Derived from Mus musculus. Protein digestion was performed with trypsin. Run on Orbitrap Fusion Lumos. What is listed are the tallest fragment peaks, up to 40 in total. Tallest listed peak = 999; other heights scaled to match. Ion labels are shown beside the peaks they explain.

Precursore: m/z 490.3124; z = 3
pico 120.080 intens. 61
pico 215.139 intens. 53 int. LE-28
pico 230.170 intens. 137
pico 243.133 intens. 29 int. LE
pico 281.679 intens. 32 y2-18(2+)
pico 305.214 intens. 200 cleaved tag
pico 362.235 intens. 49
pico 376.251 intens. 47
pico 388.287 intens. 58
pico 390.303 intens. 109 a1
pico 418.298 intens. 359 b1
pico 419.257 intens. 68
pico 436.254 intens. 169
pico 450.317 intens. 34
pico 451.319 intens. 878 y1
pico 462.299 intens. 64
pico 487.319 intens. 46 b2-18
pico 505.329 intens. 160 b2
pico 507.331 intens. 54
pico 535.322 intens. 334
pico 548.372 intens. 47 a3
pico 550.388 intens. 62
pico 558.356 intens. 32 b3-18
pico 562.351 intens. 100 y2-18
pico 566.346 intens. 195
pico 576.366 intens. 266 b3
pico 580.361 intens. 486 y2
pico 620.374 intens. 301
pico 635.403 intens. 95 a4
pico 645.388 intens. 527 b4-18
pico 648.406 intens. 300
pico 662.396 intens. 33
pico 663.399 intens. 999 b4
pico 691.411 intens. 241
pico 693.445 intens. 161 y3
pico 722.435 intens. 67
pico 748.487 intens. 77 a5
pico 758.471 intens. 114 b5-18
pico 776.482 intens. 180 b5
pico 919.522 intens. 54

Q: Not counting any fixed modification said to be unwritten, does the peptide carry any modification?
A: Yes, modified as follows: a TMTpro tag on the N-terminus and a TMTpro tag on K8.

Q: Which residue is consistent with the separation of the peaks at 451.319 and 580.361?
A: Difference 129.042, in line with glutamate (E) (residue mass 129.043).

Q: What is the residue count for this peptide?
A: Residue count: 8.

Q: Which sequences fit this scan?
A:
1. (tmtpro)-LSASILEK(tmtpro) (prob. 0.99)

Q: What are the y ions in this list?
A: y1, y2 and y3.

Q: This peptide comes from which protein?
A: EEF1A lysine methyltransferase 2 (Eef1akmt2, Q9D853), residues 117 to 124.